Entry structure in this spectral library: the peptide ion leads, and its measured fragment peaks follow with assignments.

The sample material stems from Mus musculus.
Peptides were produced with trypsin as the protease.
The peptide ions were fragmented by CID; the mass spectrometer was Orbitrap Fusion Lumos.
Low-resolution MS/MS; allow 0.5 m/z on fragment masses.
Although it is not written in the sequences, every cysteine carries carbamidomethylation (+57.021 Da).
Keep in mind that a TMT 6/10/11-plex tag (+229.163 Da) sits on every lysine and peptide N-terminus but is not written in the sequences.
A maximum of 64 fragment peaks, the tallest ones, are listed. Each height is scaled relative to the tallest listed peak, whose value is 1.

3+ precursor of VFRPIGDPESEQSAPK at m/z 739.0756
1203.70 (0.027); 1202.64 (0.174) (y9 M+1); 1201.65 (0.248) (y9)
1184.67 (0.036); 1030.04 (0.078); 1029.32 (0.023)
1015.61 (0.035) (b7 M+1); 1014.59 (0.067) (b7); 985.64 (0.023)
958.13 (0.027); 944.17 (0.027) (y15++); 917.84 (0.029)
903.63 (0.034); 872.99 (0.038); 872.08 (0.102) (b14++)
862.95 (0.031); 861.62 (0.029); 856.45 (0.023)
852.17 (0.033); 844.97 (0.028); 837.53 (0.027)
836.77 (0.084) (b13++); 828.08 (0.048); 827.02 (0.023)
819.48 (0.024); 793.99 (0.029); 793.04 (0.098) (b12++)
759.71 (0.032); 730.41 (0.082); 728.47 (0.040)
727.41 (0.027); 724.64 (0.024); 723.39 (0.042)
722.42 (0.029); 721.48 (0.083); 718.34 (0.053)
716.22 (0.028); 715.44 (0.027); 714.39 (0.028)
711.41 (0.087) (b4-H2O); 707.58 (0.117); 703.44 (0.103)
697.30 (0.040); 686.00 (0.021); 683.06 (0.023)
668.27 (0.074); 664.64 (0.032); 656.34 (0.022)
644.36 (0.022); 632.38 (0.035); 631.35 (0.052) (y4)
621.52 (0.037); 620.76 (0.028); 601.51 (0.025) (y9++)
544.39 (0.048) (y3); 540.23 (0.026); 508.96 (0.133)
507.99 (1.000) (b7++); 474.25 (0.069); 473.32 (0.152) (y2)
472.42 (0.030); 471.80 (0.053); 459.15 (0.024)
376.23 (0.024) (y1)
Probability: 99%

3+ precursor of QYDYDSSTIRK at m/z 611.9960
1001.47 (0.030) (b6); 915.40 (0.142) (b5 M+1); 914.42 (0.355) (b5)
841.31 (0.034); 840.48 (0.164); 839.63 (0.264)
838.81 (0.254); 831.05 (0.062); 829.98 (0.030)
803.42 (0.050); 802.70 (0.056); 794.16 (0.039)
739.04 (0.290) (y10++); 734.38 (0.047); 729.98 (0.107) (b10++ or y10-H2O++)
637.29 (0.061) (b3 M+1); 636.34 (0.212) (b3); 606.04 (0.041)
603.90 (0.031); 603.17 (0.144); 602.18 (0.037)
600.83 (0.034); 599.97 (0.310) (y8++); 598.40 (0.029)
597.61 (0.088); 596.21 (0.064); 595.04 (0.082)
594.07 (0.220); 592.93 (0.038); 591.42 (0.112)
590.50 (0.374); 589.47 (0.063); 585.21 (0.035)
584.30 (0.064); 582.23 (0.047); 581.06 (0.050)
580.05 (0.284); 579.02 (0.034); 578.22 (0.034)
575.99 (0.768); 571.27 (0.042); 570.22 (0.033)
563.52 (0.049); 553.01 (0.039); 552.18 (0.268)
546.35 (0.030); 523.84 (0.072); 516.34 (0.042) (y2-NH3 M+1)
515.31 (0.112) (y2-NH3); 514.29 (0.050); 509.85 (0.028)
506.93 (0.070); 497.30 (0.043); 462.00 (0.029)
460.85 (1.000) (y6++); 456.24 (0.083); 451.70 (0.042)
438.50 (0.042); 376.29 (0.090) (y1); 358.17 (0.050)
357.02 (0.115); 356.05 (0.031); 355.02 (0.070)
230.16 (0.076)
Probability: 95%

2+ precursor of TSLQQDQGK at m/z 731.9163
1308.72 (0.238); 1307.70 (0.219); 1306.72 (0.134)
1305.72 (0.408); 1304.71 (0.312); 1290.65 (0.037)
1288.68 (0.044); 1287.70 (0.060); 1269.68 (0.035)
1234.62 (0.033); 1233.71 (0.160); 1133.57 (0.045) (y8 M+1)
1132.63 (0.233) (y8); 1105.59 (0.061); 1087.55 (0.065) (b8)
1045.61 (0.125) (y7); 1030.56 (0.115) (b7); 932.51 (0.188) (y6)
915.48 (0.097) (y6-NH3); 914.50 (0.061) (y6-H2O); 903.45 (0.139) (b6 M+1)
902.45 (1.000) (b6); 805.44 (0.039) (y5 M+1); 804.47 (0.214) (y5)
787.50 (0.186) (b5); 786.51 (0.034) (y5-H2O); 783.93 (0.033)
724.02 (0.039); 723.17 (0.539) (parent-H2O++); 717.02 (0.057)
714.60 (0.095); 713.84 (0.130); 711.97 (0.036)
710.02 (0.184); 708.99 (0.051); 704.89 (0.034)
701.15 (0.073); 700.01 (0.579); 699.27 (0.036)
695.99 (0.040); 692.31 (0.033); 691.18 (0.050)
688.43 (0.033); 677.54 (0.046) (y4 M+1); 676.39 (0.206) (y4)
663.11 (0.034); 660.46 (0.055) (b4 M+1); 659.44 (0.257) (b4)
654.21 (0.038); 653.16 (0.062); 631.52 (0.044)
562.34 (0.069) (y3 M+1); 561.37 (0.772) (y3); 544.34 (0.179) (y3-NH3)
543.37 (0.066) (y3-H2O); 531.39 (0.142) (b3); 513.30 (0.038) (b3-H2O)
503.38 (0.059) (a3); 433.32 (0.147) (y2); 418.27 (0.113) (b2)
376.25 (0.086) (y1); 331.22 (0.107) (b1); 303.24 (0.039) (a1)
230.14 (0.096)
Probability: 99%

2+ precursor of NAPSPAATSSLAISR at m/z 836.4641
1517.82 (0.086); 1516.76 (0.090); 1515.76 (0.073)
1514.80 (0.143); 1513.73 (0.106); 1497.80 (0.051) (b14)
1442.74 (0.082); 1410.78 (0.042) (b13); 1329.69 (0.051) (y14 M+1)
1328.73 (0.208) (y14); 1297.69 (0.070) (b12); 1258.69 (0.233) (y13 M+1)
1257.70 (1.000) (y13); 1239.67 (0.035) (y13-H2O); 1226.67 (0.033) (b11)
1160.60 (0.074) (y12); 1113.45 (0.037) (b10); 1095.58 (0.031) (b10-H2O)
1074.67 (0.040) (y11 M+1); 1073.58 (0.187) (y11); 1049.13 (0.245)
1048.29 (0.161); 1006.01 (0.039); 1005.21 (0.303)
1004.36 (0.040); 996.60 (0.037); 939.46 (0.045) (b8)
905.59 (0.065) (y9); 828.41 (0.029); 827.64 (0.207) (parent-H2O++)
824.63 (0.032); 821.48 (0.074) (b7-NH3); 818.66 (0.065)
814.55 (0.077); 812.53 (0.048); 805.61 (0.040)
804.62 (0.094); 803.76 (0.028); 795.89 (0.042)
771.98 (0.049); 770.62 (0.030); 767.45 (0.082) (b6)
756.22 (0.043); 747.48 (0.028); 733.40 (0.041) (y7)
732.67 (0.030); 700.13 (0.027); 699.53 (0.153)
670.48 (0.088); 604.88 (0.055); 603.46 (0.039)
602.33 (0.060); 599.30 (0.121) (b4); 571.25 (0.031) (a4)
539.38 (0.041); 505.04 (0.029); 498.16 (0.027)
495.76 (0.030); 470.18 (0.064); 461.30 (0.030)
415.24 (0.294) (b2); 387.25 (0.158) (a2); 344.21 (0.255) (b1)
316.19 (0.044) (a1)
Probability: 99%

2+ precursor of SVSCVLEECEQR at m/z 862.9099
1570.72 (0.393); 1569.75 (0.394); 1568.71 (0.297)
1567.75 (0.557); 1566.74 (0.562); 1550.75 (0.252) (b11)
1495.71 (0.387); 1423.60 (0.134) (b10 M+1); 1422.64 (0.648) (b10)
1408.67 (0.409) (y11); 1310.58 (0.146) (y10 M+1); 1309.59 (0.865) (y10)
1293.59 (0.207) (b9); 1222.57 (0.262) (y9); 1133.57 (0.809) (b8)
1062.58 (0.255) (y8); 1058.75 (0.183); 1005.50 (0.136) (b7 M+1)
1004.56 (1.000) (b7); 976.59 (0.156) (a7); 963.52 (0.435) (y7)
875.49 (0.473) (b6); 854.01 (0.542) (parent-H2O++); 850.40 (0.312) (y6)
847.91 (0.281); 845.34 (0.261); 844.72 (0.546)
842.66 (0.271); 841.61 (0.249); 840.64 (0.241)
839.63 (0.142); 836.68 (0.130); 835.78 (0.385)
834.50 (0.176); 833.30 (0.150); 832.17 (0.229)
831.04 (0.374); 830.21 (0.379); 827.56 (0.154)
826.71 (0.260); 825.58 (0.138); 824.47 (0.144)
822.05 (0.155); 818.16 (0.147); 817.47 (0.579)
814.76 (0.202); 813.74 (0.154); 808.77 (0.245)
806.58 (0.135); 799.05 (0.166); 796.26 (0.207)
792.15 (0.130); 781.97 (0.178); 762.46 (0.676) (b5)
734.40 (0.229) (a5); 722.32 (0.141) (y5 M+1); 721.36 (0.473) (y5)
663.35 (0.412) (b4); 592.31 (0.443) (y4); 503.34 (0.138) (b3)
416.29 (0.239) (b2); 388.27 (0.130) (a2); 317.28 (0.187) (b1)
303.19 (0.226) (y2)
Probability: 99%

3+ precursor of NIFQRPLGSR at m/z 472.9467
871.51 (0.067) (b5-NH3); 796.41 (0.058); 779.40 (0.040)
749.38 (0.078); 733.38 (0.032) (b4 M+1); 732.40 (0.121) (b4)
716.43 (0.036); 679.14 (0.030); 669.38 (0.027) (y6-NH3 M+1)
668.40 (0.100) (y6-NH3); 645.41 (0.029); 631.99 (0.337)
631.07 (0.880); 630.17 (0.693); 623.37 (0.034)
622.45 (0.174); 621.78 (0.410) (b9++); 613.04 (0.097) (b9-H2O++)
607.98 (0.227); 606.69 (0.034); 605.40 (0.067) (b3 M+1)
604.36 (0.300) (b3); 594.53 (0.115); 587.36 (0.045) (b3-NH3)
578.48 (0.199) (b8++); 564.44 (0.031); 549.93 (0.123) (b7++)
537.45 (0.083) (y9++); 535.94 (0.073); 530.31 (0.170) (y5 M+1)
529.34 (1.000) (y5); 512.31 (0.043); 511.31 (0.054) (y5-H2O)
484.92 (0.025); 480.97 (0.045); 467.12 (0.342) (parent-H2O+++)
463.04 (0.097); 461.54 (0.058); 460.91 (0.027)
459.02 (0.059); 458.28 (0.076) (b2 M+1); 457.26 (0.679) (b2)
453.30 (0.132); 447.30 (0.049); 444.90 (0.822) (b5++)
442.41 (0.037); 432.30 (0.067) (y4); 430.82 (0.199)
429.32 (0.076) (a2); 415.32 (0.042); 407.44 (0.036)
398.32 (0.054); 344.13 (0.124) (b1); 343.20 (0.034) (y6++)
334.77 (0.069); 319.19 (0.090) (y3); 302.37 (0.030)
268.10 (0.048); 265.27 (0.088) (y5++); 251.08 (0.038)
250.09 (0.029); 230.17 (0.037); 175.03 (0.072) (y1)
158.11 (0.037) (y1-NH3)
Probability: 99%